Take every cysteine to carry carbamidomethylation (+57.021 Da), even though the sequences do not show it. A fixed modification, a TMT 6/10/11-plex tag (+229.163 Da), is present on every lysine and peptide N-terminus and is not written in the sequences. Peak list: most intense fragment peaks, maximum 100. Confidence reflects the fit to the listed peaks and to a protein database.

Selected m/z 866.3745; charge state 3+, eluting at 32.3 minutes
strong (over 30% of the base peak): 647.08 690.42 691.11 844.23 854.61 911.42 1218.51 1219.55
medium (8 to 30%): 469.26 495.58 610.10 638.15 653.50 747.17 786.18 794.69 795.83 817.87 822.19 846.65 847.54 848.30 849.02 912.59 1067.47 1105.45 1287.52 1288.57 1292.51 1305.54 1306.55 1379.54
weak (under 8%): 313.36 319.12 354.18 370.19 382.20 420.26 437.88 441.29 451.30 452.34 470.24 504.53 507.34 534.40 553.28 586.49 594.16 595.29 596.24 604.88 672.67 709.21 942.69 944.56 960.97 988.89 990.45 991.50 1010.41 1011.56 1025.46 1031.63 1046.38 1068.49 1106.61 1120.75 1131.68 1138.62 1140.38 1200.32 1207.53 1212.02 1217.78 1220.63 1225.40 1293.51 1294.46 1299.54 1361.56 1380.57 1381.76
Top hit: DTTS[+79.9663]FEDISPQGVSDDSSTGSR, probability 0.60; or DTT[+79.9663]SFEDISPQGVSDDSSTGSR, probability 0.20; or DT[+79.9663]TSFEDISPQGVSDDSSTGSR, probability 0.20
Neutral mass: 2596.102 Da
Assignments, taking the likeliest candidate: y13 2+ at 647.08; y9 at 911.42; b13 2+ at 844.23; y14 2+ at 690.42; b8 at 1218.51; b8 13C at 1219.55; y9 13C at 912.59; b12 2+ or b13-H3PO4 2+ at 794.69; b7 at 1105.45; b9-H2O at 1287.52; b9 at 1305.54; y11 at 1067.47; y14 at 1379.54; b9-H2O 13C at 1288.57; y13 at 1292.51; b9 13C at 1306.55; y15 2+ at 747.17; y14 13C at 1380.57; y13 13C at 1293.51; b6 at 990.45; b7 13C at 1106.61; y6 at 594.16; y11 13C at 1068.49; y7 at 709.21; y4 at 420.26; y5 at 507.34; b6 13C at 991.50; y10 at 1010.41; b9-H3PO4 at 1207.53; b21 2+ at 1212.02; y10 13C at 1011.56

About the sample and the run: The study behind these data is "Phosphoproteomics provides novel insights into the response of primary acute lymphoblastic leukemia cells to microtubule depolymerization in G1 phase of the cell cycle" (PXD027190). The sample is from Homo sapiens. Protein cleavage by trypsin. These spectra were measured on Orbitrap Fusion Lumos. Fragment m/z values are accurate only to about 0.5.